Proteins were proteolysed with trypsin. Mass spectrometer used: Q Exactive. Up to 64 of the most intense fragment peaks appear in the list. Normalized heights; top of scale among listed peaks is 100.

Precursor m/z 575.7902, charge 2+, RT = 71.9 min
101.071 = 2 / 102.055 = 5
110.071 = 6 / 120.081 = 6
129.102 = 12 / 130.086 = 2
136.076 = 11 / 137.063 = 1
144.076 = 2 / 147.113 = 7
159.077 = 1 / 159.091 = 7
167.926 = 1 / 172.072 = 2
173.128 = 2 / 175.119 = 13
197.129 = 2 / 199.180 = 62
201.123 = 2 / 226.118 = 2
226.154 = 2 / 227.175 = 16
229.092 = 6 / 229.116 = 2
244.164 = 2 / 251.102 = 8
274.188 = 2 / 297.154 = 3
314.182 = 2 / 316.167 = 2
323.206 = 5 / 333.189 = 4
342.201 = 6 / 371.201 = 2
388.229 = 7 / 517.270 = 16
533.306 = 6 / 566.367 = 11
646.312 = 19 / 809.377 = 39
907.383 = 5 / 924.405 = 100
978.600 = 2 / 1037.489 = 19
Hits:
1) LLDYEENVR (0.99)
Monoisotopic mass: 1149.5666 Da; Error: -0.7 ppm; Share of listed intensity explained: 76%; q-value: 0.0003; Measured neutral mass: 1149.566 Da; Stretches of unproven order: none
Peaks accounted for:
| m/z | ion |
|---|---|
| 102.055 | imm(E) |
| 136.076 | imm(Y) |
| 175.119 | y1 |
| 199.180 | a2 |
| 201.123 | int. LD-CO |
| 227.175 | b2 |
| 229.116 | int. LD |
| 274.188 | y2 |
| 342.201 | b3 |
| 371.201 | y3-NH3 |
| 388.229 | y3 |
| 517.270 | y4 |
| 646.312 | y5 |
| 809.377 | y6 |
| 907.383 | y7-NH3 |
| 924.405 | y7 |
| 1037.489 | y8 |